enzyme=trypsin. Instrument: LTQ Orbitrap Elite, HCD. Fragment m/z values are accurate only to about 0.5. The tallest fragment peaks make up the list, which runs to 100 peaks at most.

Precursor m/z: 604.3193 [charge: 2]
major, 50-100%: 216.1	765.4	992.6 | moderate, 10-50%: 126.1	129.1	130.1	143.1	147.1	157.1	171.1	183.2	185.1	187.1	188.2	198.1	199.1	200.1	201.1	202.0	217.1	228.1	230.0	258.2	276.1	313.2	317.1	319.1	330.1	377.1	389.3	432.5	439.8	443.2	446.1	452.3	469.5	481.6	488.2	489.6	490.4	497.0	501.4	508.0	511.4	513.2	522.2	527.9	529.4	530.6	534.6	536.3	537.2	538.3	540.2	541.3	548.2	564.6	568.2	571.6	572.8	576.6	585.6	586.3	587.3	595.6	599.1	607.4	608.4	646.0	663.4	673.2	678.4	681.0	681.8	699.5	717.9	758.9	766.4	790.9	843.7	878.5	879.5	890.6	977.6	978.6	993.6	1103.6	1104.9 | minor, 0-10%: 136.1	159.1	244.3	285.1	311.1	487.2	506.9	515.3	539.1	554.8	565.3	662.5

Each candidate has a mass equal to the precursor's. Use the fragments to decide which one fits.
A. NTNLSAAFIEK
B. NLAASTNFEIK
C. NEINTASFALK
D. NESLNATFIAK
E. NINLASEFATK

A

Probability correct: 99%
Explained peaks:
129.1 → y1-H2O
147.1 → y1
188.2 → a2
198.1 → b2-H2O
199.1 → b2-NH3
216.1 → b2
258.2 → y2-H2O
276.1 → y2
330.1 → b3
389.3 → y3
443.2 → b4
497.0 → y9^2+
513.2 → b5-NH3
536.3 → y4
595.6 → precursor-H2O^2+
607.4 → y5
678.4 → y6
765.4 → y7
766.4 → y7 isotope
878.5 → y8
879.5 → y8 isotope
992.6 → y9
993.6 → y9 isotope